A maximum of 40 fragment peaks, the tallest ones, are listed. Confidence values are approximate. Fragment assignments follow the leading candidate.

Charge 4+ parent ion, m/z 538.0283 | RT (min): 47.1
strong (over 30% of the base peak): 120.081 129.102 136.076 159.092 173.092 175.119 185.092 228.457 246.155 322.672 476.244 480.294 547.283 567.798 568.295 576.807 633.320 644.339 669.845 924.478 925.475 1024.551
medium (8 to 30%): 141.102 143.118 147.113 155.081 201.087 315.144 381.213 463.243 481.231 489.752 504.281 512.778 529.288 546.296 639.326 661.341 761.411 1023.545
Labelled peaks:
175.119  y1
246.155  y2
476.244  y4
547.283  y5
644.339  y6
322.672  y6(2+)
489.752  b9(2+)
546.296  b10(2+)
639.326  b12(2+)
Potential peptides:
1. KDLAHTPSQLEGLDPATEAR, 0.90
Modifications: none
Elemental formula: C91H149N27O33
Calculated monoisotopic mass: 2148.0811 Da
Precursor mass error: +1.4 ppm
Intensity explained: 25%
Cleavages seen: 8 of 19
Protein's organism: Homo sapiens
Order not shown by the fragments: K1-Q9, E11-G12, L13-D14, T17-E18

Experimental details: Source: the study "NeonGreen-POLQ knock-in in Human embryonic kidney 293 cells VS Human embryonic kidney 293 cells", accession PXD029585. This sample is of Homo sapiens origin. Sample details: strain: HEK-293T; material: nuclear extract; extract: mNeonGreen-Trap immunoprecipitation. The protein sample was treated with trypsin for digestion. Fragmentation was carried out by HCD, with Orbitrap Exploris 480 as the instrument.